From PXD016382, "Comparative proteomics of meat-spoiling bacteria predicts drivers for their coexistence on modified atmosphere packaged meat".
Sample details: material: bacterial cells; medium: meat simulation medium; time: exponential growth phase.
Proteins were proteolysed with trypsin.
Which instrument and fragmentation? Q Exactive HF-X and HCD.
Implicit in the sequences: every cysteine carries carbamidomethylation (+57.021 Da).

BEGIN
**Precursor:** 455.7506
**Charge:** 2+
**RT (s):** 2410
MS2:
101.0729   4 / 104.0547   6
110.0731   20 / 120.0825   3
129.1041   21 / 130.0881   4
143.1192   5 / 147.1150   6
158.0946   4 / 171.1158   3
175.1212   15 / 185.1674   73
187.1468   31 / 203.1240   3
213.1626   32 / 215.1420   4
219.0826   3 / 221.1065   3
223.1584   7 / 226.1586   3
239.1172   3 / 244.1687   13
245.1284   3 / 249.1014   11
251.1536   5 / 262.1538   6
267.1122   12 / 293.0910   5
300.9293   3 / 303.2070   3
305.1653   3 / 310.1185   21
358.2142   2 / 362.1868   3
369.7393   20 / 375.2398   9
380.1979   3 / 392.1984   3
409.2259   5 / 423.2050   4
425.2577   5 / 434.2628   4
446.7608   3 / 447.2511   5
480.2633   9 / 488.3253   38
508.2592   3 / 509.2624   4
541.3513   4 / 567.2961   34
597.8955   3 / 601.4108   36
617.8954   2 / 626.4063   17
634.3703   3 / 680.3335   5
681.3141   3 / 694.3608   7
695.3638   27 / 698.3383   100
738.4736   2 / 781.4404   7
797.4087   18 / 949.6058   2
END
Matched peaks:
  175.1212 y1 +R
  409.2259 y3 +SF
  480.2633 y4 +A
  567.2961 y5 +S
  698.3383 y6 +M
  797.4087 y7 +V
  213.1626 b2 +IV
  158.0946 y1-NH3
  305.1653 y2-NH3
  392.1984 y3-NH3
  680.3335 y6-H2O
  681.3141 y6-NH3
  185.1674 a2
  219.0826 int(MS)
  104.0547 imm. M
  120.0825 imm. F
Ranked matches:
  IVMSASFR	high, 99%
Modified residues: none
Chemical formula: C40H67N11O11S
Mass error: +13.6 ppm
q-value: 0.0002
Observed mass: 909.487 Da